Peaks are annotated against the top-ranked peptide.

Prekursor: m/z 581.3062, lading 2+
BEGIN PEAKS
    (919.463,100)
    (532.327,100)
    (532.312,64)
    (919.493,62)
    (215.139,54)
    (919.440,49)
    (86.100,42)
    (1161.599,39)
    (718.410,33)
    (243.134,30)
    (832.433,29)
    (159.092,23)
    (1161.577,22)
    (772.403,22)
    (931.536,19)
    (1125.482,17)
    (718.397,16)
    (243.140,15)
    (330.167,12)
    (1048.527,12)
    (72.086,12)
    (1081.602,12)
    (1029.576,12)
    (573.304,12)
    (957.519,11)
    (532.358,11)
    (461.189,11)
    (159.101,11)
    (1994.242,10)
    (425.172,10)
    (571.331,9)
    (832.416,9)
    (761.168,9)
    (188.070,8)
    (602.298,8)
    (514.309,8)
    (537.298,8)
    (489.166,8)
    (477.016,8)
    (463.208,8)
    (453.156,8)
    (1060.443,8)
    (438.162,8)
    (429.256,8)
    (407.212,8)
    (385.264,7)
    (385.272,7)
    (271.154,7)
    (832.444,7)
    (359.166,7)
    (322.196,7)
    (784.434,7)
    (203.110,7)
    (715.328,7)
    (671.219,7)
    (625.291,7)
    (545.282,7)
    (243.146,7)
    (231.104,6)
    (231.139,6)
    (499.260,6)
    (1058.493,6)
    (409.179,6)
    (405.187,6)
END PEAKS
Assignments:
532.327  y4
718.410  y5
832.444  y6
919.493  y7
1048.527  y8
243.134  b2
330.167  b3
215.139  a2
159.092  immonium W
Peptide candidates:
- LESNWPIRF (prob. 99%)
Monoisotopic mass: 1160.5978 Da; Mass error: +0.0 ppm; Explained intensity: 30%; Bond coverage: 5 of 8; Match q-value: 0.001; Protein: Guanine nucleotide exchange factor subunit RIC1 (RIC1, Q4ADV7); Measured neutral mass: 1160.598 Da; Order not shown by the fragments: P6-F9

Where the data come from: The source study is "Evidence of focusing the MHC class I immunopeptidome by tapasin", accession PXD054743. The sample analysed here came from Homo sapiens. The peptides were not produced by a protease digestion step. The instrument used was TripleTOF 5600.